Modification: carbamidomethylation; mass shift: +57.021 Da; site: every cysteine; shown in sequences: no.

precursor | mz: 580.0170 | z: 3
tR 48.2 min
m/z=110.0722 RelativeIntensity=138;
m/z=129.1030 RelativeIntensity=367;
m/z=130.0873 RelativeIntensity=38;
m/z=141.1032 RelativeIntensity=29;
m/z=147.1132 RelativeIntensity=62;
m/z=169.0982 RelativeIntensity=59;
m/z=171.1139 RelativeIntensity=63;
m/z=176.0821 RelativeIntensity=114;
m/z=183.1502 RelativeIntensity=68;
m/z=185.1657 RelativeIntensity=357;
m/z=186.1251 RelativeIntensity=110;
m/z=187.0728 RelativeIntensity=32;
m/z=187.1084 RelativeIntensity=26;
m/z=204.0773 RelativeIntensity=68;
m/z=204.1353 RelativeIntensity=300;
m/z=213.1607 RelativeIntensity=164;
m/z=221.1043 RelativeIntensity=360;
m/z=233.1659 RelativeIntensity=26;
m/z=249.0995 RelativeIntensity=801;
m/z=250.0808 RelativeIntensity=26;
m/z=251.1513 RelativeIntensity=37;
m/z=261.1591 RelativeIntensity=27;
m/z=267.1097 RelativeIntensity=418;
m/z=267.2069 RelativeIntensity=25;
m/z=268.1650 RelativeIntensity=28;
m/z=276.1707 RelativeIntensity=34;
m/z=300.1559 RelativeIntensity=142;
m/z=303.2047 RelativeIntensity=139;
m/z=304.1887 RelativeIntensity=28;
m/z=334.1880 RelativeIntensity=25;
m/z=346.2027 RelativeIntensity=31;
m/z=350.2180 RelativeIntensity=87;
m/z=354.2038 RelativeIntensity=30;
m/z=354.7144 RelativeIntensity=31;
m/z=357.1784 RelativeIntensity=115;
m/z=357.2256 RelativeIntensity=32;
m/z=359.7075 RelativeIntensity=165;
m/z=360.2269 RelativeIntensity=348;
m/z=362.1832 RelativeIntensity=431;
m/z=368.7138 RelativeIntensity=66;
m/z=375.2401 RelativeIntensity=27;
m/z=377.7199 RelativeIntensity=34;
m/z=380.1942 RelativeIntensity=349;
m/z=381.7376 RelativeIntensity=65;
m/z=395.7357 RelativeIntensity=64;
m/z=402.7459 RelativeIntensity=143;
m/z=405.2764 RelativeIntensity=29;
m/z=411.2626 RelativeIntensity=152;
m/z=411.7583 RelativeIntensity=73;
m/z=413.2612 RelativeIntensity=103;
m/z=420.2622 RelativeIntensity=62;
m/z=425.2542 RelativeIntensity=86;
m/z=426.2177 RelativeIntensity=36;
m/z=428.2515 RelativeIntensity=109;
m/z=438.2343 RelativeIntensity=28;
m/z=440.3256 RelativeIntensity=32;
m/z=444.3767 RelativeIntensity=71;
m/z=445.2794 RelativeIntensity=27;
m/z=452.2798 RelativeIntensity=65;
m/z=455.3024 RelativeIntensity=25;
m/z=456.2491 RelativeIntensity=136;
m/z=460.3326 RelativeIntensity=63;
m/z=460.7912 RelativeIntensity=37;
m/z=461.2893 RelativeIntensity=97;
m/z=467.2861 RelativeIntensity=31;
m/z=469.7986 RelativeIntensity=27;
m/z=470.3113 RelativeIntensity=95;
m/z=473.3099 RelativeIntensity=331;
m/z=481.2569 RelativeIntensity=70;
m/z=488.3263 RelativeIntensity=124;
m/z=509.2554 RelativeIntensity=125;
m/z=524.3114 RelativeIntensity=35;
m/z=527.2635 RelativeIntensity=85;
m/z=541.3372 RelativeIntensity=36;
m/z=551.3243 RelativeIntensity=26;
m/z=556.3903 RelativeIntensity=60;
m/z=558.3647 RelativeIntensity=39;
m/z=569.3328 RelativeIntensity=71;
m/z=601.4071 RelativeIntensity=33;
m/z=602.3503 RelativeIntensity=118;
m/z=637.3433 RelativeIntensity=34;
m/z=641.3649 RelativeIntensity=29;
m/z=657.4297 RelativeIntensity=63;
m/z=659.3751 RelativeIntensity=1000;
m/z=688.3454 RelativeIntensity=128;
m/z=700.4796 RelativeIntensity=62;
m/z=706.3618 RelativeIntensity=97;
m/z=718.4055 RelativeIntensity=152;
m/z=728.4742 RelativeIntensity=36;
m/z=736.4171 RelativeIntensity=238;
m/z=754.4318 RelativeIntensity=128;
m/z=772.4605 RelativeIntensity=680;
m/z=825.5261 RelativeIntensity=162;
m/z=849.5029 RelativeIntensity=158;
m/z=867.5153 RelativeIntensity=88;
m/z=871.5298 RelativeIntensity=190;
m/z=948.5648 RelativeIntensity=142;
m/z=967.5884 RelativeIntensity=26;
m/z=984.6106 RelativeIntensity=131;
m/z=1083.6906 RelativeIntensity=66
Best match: EHLFKVLVIGELGVGK [99%]
Mods: none | Precursor error: +5.9 ppm | Matched intensity: 69% | Bonds covered: 14 of 15 | From protein: Ras-related protein Rab-32 (RAB32, Q13637) | Location: 23-38 | Protein's organism: Homo sapiens | Neutral mass: 1737.029 Da | Order not shown by the fragments: E1-H2
Peak labels: 147.1132 y_1, 204.1353 y_2, 303.2047 y_3, 360.2269 y_4, 473.3099 y_5, 602.3503 y_6, 659.3751 y_7, 772.4605 y_8, 871.5298 y_9, 984.6106 y_10, 1083.6906 y_11, 267.1097 b_2, 380.1942 b_3, 527.2635 b_4, 754.4318 b_6, 377.7199 b_6++, 867.5153 b_7, 129.1030 y_1-H2O, 130.0873 y_1-NH3, 186.1251 y_2-H2O, 187.1084 y_2-NH3, 641.3649 y_7-H2O, 967.5884 y_10-NH3, 249.0995 b_2-H2O, 362.1832 b_3-H2O, 509.2554 b_4-H2O, 637.3433 b_5-H2O, 736.4171 b_6-H2O, 368.7138 b_6-H2O++, 849.5029 b_7-H2O, 425.2542 b_7-H2O++, 948.5648 b_8-H2O, 171.1139 internal IG, 185.1657 internal VL-CO, 187.0728 internal GE, 213.1607 internal VL, 233.1659 internal LF-CO, 251.1513 internal HL, 261.1591 internal LF, 276.1707 internal FK, 300.1559 internal IGE, 357.1784 internal GELG, 375.2401 internal FKV, 440.3256 internal KVLV, 488.3263 internal LFKV, 110.0722 immonium H

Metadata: The sample was sourced from Homo sapiens. Enzyme used for proteolysis: trypsin. Fragment ions were generated by HCD.